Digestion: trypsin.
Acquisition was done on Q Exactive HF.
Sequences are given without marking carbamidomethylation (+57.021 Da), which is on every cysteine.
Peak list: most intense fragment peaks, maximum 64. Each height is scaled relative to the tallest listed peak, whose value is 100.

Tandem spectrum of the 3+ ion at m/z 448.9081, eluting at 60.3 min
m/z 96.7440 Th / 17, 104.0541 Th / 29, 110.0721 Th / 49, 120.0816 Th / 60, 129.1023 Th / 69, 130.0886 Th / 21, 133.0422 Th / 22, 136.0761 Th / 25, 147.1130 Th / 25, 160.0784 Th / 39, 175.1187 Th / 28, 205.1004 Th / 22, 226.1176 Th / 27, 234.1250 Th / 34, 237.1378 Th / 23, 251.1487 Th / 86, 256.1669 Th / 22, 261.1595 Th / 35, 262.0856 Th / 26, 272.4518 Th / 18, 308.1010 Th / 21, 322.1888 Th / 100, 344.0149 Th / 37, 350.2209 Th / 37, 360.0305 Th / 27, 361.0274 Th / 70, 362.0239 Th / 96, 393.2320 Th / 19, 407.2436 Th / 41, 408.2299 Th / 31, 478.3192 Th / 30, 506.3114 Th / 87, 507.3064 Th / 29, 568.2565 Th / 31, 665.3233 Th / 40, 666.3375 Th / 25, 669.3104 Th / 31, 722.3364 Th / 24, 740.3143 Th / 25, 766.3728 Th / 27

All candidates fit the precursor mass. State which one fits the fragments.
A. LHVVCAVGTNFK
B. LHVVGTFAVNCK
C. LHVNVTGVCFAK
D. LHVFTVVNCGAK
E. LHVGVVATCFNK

E: LHVGVVATCFNK. b and y ions with a match: 4 for A, 4 for B, 3 for C, 3 for D and 9 for E.

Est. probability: 99%
Annotation:
  110.0721 imm(H)
  120.0816 imm(F)
  129.1023 y1-H2O
  130.0886 y1-NH3
  133.0422 imm(C(cam))
  147.1130 y1
  251.1487 b2
  256.1669 internal VGV
  261.1595 y2
  350.2209 b3
  407.2436 b4
  408.2299 y3
  478.3192 a5
  506.3114 b5
  568.2565 y4
  669.3104 y5
  722.3364 y6-H2O